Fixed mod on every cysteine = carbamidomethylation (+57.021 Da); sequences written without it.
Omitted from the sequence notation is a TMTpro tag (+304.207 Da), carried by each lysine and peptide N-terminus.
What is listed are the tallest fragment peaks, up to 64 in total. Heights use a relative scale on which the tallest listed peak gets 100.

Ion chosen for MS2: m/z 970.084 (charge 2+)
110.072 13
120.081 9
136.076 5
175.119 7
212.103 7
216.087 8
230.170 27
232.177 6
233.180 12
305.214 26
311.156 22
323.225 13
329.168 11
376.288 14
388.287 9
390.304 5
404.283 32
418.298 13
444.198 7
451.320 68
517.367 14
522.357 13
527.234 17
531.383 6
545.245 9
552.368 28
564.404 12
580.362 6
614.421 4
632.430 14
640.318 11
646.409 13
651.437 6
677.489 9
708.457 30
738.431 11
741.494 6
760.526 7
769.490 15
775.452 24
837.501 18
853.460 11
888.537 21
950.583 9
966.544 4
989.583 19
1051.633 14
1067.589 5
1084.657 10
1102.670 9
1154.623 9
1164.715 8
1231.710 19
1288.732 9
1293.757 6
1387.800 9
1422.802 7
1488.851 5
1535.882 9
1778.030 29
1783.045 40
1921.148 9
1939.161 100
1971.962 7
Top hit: VLEELTLEGVTK (prob. 99%)
PTMs: only the fixed ones | Calculated mass: 1938.1534 Da | Intensity explained: 55% | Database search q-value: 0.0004 | Protein's organism: Python bivittatus | Precursor neutral mass: 1938.153 Da
Fragment ions: {"intact tag": 305.214, "a_1": 376.288, "b_1": 404.283, "y_1": 451.320, "b_2": 517.367, "y_2": 552.368, "b_3": 646.409, "y_3": 651.437, "y_4": 708.457, "b_4": 775.452, "y_5": 837.501, "b_5": 888.537, "y_6": 950.583, "b_6": 989.583, "y_7": 1051.633, "b_7-H2O": 1084.657, "b_7": 1102.670, "y_8": 1164.715, "b_8": 1231.710, "b_9": 1288.732, "y_9": 1293.757, "b_10": 1387.800, "y_10": 1422.802, "b_11": 1488.851, "y_11": 1535.882, "precursor": 1939.161}

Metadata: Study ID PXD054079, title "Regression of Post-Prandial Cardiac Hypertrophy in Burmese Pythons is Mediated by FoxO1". This one is from Python bivittatus. Digested with trypsin. The peptides were measured on Q Exactive HF-X. Multiply charged fragments may be listed at their singly charged m/z, since the data were charge-deconvoluted.